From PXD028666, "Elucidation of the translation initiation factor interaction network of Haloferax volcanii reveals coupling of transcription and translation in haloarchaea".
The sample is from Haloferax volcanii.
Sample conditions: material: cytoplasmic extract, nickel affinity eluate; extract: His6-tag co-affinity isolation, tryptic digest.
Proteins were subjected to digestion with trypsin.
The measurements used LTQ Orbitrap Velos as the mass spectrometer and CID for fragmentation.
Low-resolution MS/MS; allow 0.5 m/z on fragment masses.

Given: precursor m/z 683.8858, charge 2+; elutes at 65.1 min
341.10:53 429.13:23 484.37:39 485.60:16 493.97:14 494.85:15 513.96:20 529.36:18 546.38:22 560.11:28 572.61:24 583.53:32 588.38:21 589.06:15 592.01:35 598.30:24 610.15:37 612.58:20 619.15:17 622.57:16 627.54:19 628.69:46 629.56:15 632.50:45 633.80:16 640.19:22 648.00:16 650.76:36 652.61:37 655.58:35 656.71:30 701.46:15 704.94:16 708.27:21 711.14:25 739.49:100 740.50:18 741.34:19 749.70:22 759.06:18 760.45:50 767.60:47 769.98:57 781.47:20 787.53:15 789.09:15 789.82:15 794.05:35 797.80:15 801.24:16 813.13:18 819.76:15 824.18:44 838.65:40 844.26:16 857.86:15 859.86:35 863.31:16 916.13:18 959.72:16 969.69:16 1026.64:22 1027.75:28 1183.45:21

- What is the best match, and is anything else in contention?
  {"LAGVGMVGVVHATR": "99%"}

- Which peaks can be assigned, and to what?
  - b4, 341.10
- y4, 484.37
- y10 2+, 513.96
- b6, 529.36
- y5, 583.53
- y12 2+, 592.01
- y13 2+, 627.54
- b7, 628.69
- b7 isotope, 629.56
- y7, 739.49
- y7 isotope, 740.50
- y8, 838.65
- y9, 969.69
- y10, 1026.64

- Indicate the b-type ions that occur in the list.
  b4, b6 and b7.

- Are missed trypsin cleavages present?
  Zero missed sites.

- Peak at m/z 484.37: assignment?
  The annotation at m/z 484.37 is y4, which stands for the last 4 residues (HATR), charge 1+.